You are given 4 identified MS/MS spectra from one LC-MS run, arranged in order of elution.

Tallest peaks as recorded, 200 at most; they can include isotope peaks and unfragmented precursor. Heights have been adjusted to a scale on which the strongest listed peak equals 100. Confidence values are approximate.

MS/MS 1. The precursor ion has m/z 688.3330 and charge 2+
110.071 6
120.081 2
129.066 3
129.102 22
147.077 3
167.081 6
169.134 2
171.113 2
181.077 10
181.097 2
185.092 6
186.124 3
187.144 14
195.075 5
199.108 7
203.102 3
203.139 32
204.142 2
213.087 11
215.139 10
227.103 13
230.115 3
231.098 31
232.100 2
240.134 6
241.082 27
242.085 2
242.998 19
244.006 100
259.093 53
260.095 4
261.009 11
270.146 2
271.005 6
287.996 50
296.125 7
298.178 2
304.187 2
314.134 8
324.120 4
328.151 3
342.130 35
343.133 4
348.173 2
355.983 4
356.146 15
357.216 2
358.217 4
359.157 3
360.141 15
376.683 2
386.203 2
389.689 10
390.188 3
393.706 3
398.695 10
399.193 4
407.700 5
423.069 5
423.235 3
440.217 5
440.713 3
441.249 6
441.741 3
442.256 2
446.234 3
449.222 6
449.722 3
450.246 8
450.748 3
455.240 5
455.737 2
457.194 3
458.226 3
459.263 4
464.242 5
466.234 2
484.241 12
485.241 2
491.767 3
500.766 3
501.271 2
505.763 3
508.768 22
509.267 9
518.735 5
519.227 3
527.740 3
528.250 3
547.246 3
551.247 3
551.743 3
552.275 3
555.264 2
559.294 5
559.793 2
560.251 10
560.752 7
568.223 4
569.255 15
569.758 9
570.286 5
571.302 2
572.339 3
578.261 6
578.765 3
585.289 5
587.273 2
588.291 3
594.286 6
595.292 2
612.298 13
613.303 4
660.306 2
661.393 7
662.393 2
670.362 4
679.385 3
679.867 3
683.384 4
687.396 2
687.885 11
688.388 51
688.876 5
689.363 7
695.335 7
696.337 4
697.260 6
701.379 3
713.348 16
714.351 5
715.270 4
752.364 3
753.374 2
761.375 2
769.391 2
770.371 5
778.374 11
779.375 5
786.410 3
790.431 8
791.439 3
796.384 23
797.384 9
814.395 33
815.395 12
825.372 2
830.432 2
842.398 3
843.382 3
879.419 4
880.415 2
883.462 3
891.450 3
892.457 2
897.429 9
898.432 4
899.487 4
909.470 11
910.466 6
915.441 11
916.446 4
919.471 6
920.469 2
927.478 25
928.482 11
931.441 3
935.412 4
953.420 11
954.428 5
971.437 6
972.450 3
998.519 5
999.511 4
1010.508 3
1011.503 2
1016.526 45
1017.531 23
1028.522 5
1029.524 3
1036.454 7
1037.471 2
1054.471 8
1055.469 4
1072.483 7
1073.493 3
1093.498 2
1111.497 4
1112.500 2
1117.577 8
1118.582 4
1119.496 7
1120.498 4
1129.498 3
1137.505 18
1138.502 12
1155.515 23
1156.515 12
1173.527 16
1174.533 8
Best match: EETPEEKQTTIA - 0.99
PTMs: none
Protein's organism: Homo sapiens
Order taken from the database: I11-A12
Identified fragments:
203.139 → y2
204.142 → y2 M+1
231.098 → a2
232.100 → a2 M+1
241.082 → b2-H2O
242.085 → b2-H2O M+1
259.093 → b2
260.095 → b2 M+1
304.187 → y3
328.151 → internal ETP
342.130 → b3-H2O
343.133 → b3-H2O M+1
356.146 → internal PEE
360.141 → b3
386.203 → internal EKQ
457.194 → b4
484.241 → internal PEEK
485.241 → internal PEEK M+1
508.768 → y9++
509.267 → y9++ M+1
527.740 → b9-H2O++
559.294 → y10++
559.793 → y10++ M+1
568.223 → b5-H2O
578.261 → b10-H2O++
578.765 → b10-H2O++ M+1
587.273 → b10++
612.298 → internal PEEKQ
613.303 → internal PEEKQ M+1
661.393 → y6
662.393 → y6 M+1
697.260 → b6-H2O
713.348 → internal PEEKQT
714.351 → internal PEEKQT M+1
790.431 → y7
791.439 → y7 M+1
825.372 → b7-H2O
843.382 → b7
919.471 → y8
920.469 → y8 M+1
953.420 → b8-H2O
954.428 → b8-H2O M+1
971.437 → b8
998.519 → y9-H2O
1016.526 → y9
1017.531 → y9 M+1
1054.471 → b9-H2O
1055.469 → b9-H2O M+1
1072.483 → b9
1073.493 → b9 M+1
1117.577 → y10
1118.582 → y10 M+1
1155.515 → b10-H2O
1156.515 → b10-H2O M+1
1173.527 → b10
1174.533 → b10 M+1

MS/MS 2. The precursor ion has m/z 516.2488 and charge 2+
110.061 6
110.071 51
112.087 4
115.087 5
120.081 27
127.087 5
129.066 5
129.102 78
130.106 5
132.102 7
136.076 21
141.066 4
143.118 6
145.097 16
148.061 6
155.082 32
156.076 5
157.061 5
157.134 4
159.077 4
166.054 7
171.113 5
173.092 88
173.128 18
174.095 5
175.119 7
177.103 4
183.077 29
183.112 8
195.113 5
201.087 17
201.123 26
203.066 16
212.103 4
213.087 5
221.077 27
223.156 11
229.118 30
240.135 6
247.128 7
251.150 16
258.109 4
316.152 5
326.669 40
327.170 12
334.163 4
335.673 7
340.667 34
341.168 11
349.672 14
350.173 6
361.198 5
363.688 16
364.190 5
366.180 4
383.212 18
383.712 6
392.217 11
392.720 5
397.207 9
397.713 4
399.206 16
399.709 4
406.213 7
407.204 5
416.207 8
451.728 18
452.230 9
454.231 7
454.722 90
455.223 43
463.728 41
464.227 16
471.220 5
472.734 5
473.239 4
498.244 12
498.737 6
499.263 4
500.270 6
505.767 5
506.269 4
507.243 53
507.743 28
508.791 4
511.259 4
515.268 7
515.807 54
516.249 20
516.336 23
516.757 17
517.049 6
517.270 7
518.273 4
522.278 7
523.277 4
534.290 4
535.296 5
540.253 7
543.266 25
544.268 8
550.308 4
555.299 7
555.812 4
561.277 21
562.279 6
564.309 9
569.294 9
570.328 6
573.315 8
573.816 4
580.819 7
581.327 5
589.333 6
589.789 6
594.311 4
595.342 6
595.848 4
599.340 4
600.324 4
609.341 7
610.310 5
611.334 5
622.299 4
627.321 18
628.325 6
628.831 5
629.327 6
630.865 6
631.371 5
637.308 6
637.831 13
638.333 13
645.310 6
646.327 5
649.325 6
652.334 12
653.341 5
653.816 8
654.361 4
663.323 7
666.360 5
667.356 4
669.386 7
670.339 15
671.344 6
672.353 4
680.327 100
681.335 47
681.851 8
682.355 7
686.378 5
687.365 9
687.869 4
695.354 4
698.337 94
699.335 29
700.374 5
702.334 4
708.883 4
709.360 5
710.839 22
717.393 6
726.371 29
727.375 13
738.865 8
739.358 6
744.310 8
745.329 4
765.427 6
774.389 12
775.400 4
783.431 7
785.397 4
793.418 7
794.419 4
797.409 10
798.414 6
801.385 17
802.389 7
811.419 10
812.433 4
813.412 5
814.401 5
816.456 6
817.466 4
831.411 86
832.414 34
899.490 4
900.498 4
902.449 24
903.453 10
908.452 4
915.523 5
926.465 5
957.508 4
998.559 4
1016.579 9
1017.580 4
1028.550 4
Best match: EAGFRHIDS - 0.99
PTMs: none
Order taken from the database: none
Identified fragments:
110.071 → imm H
112.087 → imm R-NH3
120.081 → imm F
129.066 → internal AG
173.092 → a2
174.095 → a2 M+1
183.077 → b2-H2O
201.087 → b2
201.123 → internal ID-CO
203.066 → y2-H2O
221.077 → y2
223.156 → internal HI-CO
229.118 → internal ID
251.150 → internal HI
258.109 → b3
316.152 → y3-H2O
334.163 → y3
340.667 → b6-H2O++
341.168 → b6-H2O++ M+1
349.672 → b6++
350.173 → b6++ M+1
361.198 → internal GFR
366.180 → internal HID
397.207 → b7-H2O++
397.713 → b7-H2O++ M+1
406.213 → b7++
407.204 → y7-H2O++
416.207 → y7++
451.728 → y8++
452.230 → y8++ M+1
454.722 → b8-H2O++
455.223 → b8-H2O++ M+1
463.728 → b8++
464.227 → b8++ M+1
471.220 → y4
507.243 → prec-H2O++
507.743 → prec-H2O++ M+1
516.249 → prec++
522.278 → internal RHID
523.277 → internal RHID M+1
543.266 → b5-H2O
544.268 → b5-H2O M+1
561.277 → b5
562.279 → b5 M+1
627.321 → y5
628.325 → y5 M+1
670.339 → a6
671.344 → a6 M+1
672.353 → a6 M+2
680.327 → b6-H2O
681.335 → b6-H2O M+1
698.337 → b6
699.335 → b6 M+1
774.389 → y6
783.431 → a7
793.418 → b7-H2O
794.419 → b7-H2O M+1
811.419 → b7
831.411 → y7
832.414 → y7 M+1
902.449 → y8
903.453 → y8 M+1

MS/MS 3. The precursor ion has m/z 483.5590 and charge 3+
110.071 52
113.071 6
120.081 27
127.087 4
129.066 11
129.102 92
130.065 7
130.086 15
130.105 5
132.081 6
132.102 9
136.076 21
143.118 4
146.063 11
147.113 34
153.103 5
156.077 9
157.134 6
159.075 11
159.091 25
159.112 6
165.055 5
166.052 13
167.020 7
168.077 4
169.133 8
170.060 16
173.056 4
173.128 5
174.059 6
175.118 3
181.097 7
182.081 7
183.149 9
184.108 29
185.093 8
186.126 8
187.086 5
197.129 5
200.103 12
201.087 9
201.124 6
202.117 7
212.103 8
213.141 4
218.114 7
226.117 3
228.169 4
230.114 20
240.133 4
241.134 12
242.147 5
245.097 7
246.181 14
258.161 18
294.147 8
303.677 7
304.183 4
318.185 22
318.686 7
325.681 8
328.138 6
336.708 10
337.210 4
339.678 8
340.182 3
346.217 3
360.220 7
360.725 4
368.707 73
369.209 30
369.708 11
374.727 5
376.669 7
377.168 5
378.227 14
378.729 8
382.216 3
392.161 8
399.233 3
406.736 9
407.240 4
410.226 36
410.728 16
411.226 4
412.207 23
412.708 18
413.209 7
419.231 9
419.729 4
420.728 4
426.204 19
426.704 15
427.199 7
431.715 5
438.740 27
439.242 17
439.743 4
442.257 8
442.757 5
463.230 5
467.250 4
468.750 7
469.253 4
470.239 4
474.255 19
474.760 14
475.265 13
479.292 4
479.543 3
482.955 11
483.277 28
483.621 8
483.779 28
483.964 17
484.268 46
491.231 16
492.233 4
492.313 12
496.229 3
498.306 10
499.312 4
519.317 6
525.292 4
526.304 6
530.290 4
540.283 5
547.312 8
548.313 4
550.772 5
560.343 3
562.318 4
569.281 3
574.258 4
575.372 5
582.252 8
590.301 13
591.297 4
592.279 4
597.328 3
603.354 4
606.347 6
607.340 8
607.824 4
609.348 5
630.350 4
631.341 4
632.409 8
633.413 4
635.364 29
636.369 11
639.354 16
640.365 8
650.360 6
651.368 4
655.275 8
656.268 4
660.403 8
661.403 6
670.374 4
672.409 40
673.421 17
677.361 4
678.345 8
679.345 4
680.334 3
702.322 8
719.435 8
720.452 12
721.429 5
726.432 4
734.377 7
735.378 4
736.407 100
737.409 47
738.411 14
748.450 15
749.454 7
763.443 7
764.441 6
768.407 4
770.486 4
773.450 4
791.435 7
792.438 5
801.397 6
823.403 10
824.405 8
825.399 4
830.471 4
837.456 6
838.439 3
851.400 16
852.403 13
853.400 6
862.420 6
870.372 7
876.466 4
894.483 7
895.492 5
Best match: WVGDEGAGHFVKM(ox) - 0.90
PTMs: oxidation on M13
Protein's organism: Homo sapiens
Order taken from the database: W1-E5, G6-H9, F10-V11
Identified fragments:
110.071 → imm H
120.081 → imm F
159.091 → imm W
166.052 → y1
258.161 → a2
294.147 → y2
431.715 → y8++
540.283 → y4
862.420 → y8

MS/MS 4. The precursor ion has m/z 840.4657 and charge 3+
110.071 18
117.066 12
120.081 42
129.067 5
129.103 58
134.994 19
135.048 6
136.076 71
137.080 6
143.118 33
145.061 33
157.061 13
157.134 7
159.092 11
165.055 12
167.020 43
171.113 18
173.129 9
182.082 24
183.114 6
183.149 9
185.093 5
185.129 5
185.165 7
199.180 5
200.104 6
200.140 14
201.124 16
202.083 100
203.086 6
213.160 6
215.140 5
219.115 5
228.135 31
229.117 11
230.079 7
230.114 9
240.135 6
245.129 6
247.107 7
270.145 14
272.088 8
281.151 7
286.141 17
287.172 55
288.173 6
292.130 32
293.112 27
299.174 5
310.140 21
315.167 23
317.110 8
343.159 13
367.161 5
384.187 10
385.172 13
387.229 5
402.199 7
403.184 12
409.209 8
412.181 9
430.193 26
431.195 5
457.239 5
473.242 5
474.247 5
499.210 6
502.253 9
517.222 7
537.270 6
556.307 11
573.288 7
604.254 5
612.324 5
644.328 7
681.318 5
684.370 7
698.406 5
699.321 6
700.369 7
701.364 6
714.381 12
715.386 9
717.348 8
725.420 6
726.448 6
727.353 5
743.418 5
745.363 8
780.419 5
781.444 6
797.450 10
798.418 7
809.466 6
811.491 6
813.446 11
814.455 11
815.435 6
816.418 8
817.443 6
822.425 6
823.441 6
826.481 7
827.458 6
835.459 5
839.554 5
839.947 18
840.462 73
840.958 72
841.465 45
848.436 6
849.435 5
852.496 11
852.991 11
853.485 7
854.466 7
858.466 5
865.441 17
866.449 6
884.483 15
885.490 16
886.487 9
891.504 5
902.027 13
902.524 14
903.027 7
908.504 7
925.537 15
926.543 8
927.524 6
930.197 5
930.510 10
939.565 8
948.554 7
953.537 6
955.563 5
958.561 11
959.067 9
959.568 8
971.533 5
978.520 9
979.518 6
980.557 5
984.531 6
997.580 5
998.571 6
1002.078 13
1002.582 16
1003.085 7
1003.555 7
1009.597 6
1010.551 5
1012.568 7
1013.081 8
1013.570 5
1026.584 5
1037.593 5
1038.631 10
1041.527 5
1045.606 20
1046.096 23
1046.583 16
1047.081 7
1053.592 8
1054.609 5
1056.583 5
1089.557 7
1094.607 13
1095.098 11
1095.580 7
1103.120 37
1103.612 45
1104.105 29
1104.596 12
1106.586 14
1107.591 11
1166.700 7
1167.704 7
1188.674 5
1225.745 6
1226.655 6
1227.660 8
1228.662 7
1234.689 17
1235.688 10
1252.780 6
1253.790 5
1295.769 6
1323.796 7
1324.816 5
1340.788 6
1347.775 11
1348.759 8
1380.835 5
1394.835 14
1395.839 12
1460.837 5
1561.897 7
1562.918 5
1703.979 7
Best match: SGGLDSSLVAATLLKQLKEAQVQY - 0.99
PTMs: none
Protein's organism: Homo sapiens
Order taken from the database: S1-G2, K18-A20
Identified fragments:
117.066 → a2
136.076 → imm Y
137.080 → imm Y M+1
145.061 → b2
182.082 → y1
202.083 → b3
203.086 → b3 M+1
228.135 → internal GGL
286.141 → internal GLD
287.172 → a4
288.173 → a4 M+1
292.130 → y2-H2O
293.112 → y2-NH3
299.174 → internal AQV
310.140 → y2
315.167 → b4
343.159 → internal GGLD
402.199 → a5
403.184 → internal LDSS
409.209 → y3
412.181 → b5-H2O
430.193 → b5
431.195 → b5 M+1
457.239 → internal KEAQ
499.210 → b6-H2O
517.222 → b6
537.270 → y4
604.254 → b7
698.406 → b15-H2O++
699.321 → b8-H2O
717.348 → b8
781.444 → y13++
816.418 → b9
840.462 → prec+++
852.496 → y15++
852.991 → y15++ M+1
853.485 → y15++ M+2
865.441 → y7
866.449 → y7 M+1
902.027 → y16++
902.524 → y16++ M+1
903.027 → y16++ M+2
958.561 → y17++
959.067 → y17++ M+1
959.568 → y17++ M+2
978.520 → y8
979.518 → y8 M+1
1002.078 → y18++
1002.582 → y18++ M+1
1003.085 → y18++ M+2
1041.527 → b12-H2O
1045.606 → y19++
1089.557 → y9-NH3
1094.607 → y20-NH3++
1103.120 → y20++
1103.612 → y20++ M+1
1104.105 → y20++ M+2
1106.586 → y9
1107.591 → y9 M+1
1234.689 → y10
1235.688 → y10 M+1
1347.775 → y11
1460.837 → y12
1561.897 → y13
1703.979 → y15

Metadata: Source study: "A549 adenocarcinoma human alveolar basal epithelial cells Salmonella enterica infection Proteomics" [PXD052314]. The study's record names Escherichia coli and Homo sapiens. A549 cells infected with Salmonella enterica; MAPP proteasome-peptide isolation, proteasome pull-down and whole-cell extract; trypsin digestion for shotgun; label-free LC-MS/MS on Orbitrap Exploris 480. Conditions of this sample: strain: A549; material: cells. Proteolytic digestion was not part of the sample preparation. The measurements used Orbitrap Exploris 480 as the mass spectrometer and HCD for fragmentation.